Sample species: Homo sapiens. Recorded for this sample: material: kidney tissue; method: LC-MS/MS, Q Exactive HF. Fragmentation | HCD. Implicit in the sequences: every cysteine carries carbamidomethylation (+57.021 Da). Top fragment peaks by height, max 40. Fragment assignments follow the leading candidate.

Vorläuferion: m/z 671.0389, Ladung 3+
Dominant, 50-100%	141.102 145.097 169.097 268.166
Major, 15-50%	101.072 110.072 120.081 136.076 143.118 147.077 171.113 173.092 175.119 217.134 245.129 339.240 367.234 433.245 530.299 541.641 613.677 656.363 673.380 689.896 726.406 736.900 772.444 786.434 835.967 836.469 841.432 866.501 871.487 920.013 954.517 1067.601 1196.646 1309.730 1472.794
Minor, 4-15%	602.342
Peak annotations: 110.072 imm. H | 120.081 imm. F | 136.076 imm. Y | 141.102 internal AP-28 | 145.097 a2 | 169.097 internal AP | 171.113 y2-18 | 173.092 b2 | 217.134 internal PF-28 | 245.129 internal PF | 268.166 internal PAV | 367.234 internal PAVV | 433.245 y4 | 530.299 internal PAVVY | 613.677 y16^3 | 726.406 y6 | 736.900 y12^2 | 786.434 y13^2 | 835.967 y14^2 | 836.469 y14^2 13C | 841.432 y7 | 871.487 y15^2 | 920.013 y16^2 | 954.517 y8 | 1067.601 y9 | 1196.646 y10 | 1309.730 y11 | 1472.794 y12
Best hit: TAPAVVYIEILDRHPFLG
Probability correct: 99%
Theoretical neutral mass: 2010.0938 Da
Precursor mass error: +0.5 ppm
Bond coverage: 12 of 17
Protein: Serine protease HTRA2, mitochondrial (HTRA2, O43464)
Organism: Homo sapiens
Measured neutral mass: 2010.095 Da
Residues whose order the peaks leave open: T1-A2, R13-H14, P15-G18